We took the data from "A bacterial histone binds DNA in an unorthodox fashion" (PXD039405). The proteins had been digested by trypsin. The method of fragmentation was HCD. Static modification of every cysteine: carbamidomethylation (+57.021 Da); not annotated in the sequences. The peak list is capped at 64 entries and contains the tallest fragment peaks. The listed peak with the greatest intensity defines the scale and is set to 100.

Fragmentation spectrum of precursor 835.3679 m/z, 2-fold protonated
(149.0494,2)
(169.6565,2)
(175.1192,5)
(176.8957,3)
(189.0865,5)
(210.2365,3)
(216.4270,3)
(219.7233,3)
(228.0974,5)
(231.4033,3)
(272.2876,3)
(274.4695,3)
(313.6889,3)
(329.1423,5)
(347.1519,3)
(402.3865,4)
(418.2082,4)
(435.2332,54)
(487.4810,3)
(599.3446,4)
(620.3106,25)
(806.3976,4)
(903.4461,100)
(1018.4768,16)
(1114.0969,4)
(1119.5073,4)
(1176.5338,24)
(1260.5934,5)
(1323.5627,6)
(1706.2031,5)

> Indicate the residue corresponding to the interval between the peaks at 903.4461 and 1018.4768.
The separation is 115.0307, consistent with aspartate (D) at residue mass 115.0269.

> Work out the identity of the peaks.
y1 +R = 175.1192 | y3 +PY = 435.2332 | y5 +GQ = 620.3106 | y6 +W = 806.3976 | y7 +P = 903.4461 | y8 +D = 1018.4768 | y9 +T = 1119.5073 | y10 +G = 1176.5338 | y11 +M[Oxidation] = 1323.5627 | b2 +ST = 189.0865 | b4 +GT = 347.1519 | y3-NH3 = 418.2082 | b3-H2O = 228.0974 | b4-H2O = 329.1423

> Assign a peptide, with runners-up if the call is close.
STGTM[Oxidation]GTDPWGQPYR
Est. probability: 99%

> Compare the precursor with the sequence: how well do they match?
m/z (calc) = 835.3674; error = +0.6 ppm.

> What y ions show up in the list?
y1, y3, y5, y6, y7, y8, y9, y10 and y11.

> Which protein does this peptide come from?
Uncharacterized protein (B9G79_17200, A0A1Z3NCK9, Bdellovibrio bacteriovorus), residues 94 to 108.